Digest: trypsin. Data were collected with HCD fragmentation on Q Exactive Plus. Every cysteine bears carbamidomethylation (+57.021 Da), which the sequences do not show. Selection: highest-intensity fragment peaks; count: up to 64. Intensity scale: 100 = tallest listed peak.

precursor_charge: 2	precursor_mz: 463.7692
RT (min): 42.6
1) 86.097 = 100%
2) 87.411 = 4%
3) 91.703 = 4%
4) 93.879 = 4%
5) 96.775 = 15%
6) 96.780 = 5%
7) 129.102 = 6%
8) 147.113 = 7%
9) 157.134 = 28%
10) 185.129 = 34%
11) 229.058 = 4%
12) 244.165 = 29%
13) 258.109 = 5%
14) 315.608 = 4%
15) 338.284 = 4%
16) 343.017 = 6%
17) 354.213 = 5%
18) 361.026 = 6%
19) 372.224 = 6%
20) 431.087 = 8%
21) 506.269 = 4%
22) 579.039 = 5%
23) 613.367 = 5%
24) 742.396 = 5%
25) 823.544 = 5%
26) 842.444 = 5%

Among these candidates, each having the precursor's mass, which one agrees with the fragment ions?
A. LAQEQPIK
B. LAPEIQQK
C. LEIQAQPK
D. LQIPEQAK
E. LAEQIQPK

LAEQIQPK, choice E. Matching the b and y ions to the spectrum gives 3 for A, 3 for B, 3 for C, 1 for D and 6 for E.

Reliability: 0.99
Assignments:
147.113  y1+ +K
244.165  y2+ +P
372.224  y3+ +Q
613.367  y5+ +QI
742.396  y6+ +E
185.129  b2+ +LA
129.102  y1-H2O+
354.213  y3-H2O+
157.134  a2+
258.109  int(EQ)
86.097  Imm-L/I